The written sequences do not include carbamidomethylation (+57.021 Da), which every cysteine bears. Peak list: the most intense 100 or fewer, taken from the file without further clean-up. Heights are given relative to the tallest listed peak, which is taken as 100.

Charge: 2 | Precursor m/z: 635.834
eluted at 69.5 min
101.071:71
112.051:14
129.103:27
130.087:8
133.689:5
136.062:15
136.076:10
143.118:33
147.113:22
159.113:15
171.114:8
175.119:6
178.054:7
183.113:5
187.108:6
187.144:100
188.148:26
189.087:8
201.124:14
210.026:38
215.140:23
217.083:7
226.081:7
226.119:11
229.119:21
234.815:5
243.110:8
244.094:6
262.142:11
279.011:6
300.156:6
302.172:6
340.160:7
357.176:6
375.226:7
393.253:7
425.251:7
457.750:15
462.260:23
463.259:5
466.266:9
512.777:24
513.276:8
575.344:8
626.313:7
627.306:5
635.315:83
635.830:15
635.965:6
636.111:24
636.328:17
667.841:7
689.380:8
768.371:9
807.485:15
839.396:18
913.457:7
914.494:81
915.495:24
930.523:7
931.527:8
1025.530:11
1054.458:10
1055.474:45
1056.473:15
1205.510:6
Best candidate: LDQPQNISIDK
Estimated probability: 0.99
Alternatives: none in contention
Modified residues: none | Molecular formula: C54H91N15O20 | Monoisotopic mass: 1269.6565 Da | Share of listed intensity explained: 36% | Cleavages seen: 8 of 10 | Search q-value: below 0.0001 | Precursor neutral mass: 1269.653 Da | Stretches of unproven order: L1-D2, P4-Q5
Peak assignments: 147.113 (y1 +K), 262.142 (y2 +D), 375.226 (y3 +I), 462.260 (y4 +S), 575.344 (y5 +I), 689.380 (y6 +N), 914.494 (y8 +PQ), 457.750 (y8^2), 229.119 (b2 +LD), 357.176 (b3 +Q), 129.103 (y1-H2O), 130.087 (y1-NH3), 1025.530 (y9-NH3), 512.777 (y9-H2O^2), 201.124 (a2), 340.160 (int. PQN), 101.071 (imm(Q)), 463.259 (y4 iso1), 513.276 (y9-H2O^2 iso1), 915.495 (y8 iso1)

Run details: The origin of the sample is Staphylococcus aureus. Conditions of this sample: material: cytoplasmic proteins; method: label-free nanoLC-MS/MS. The proteins underwent trypsin digestion.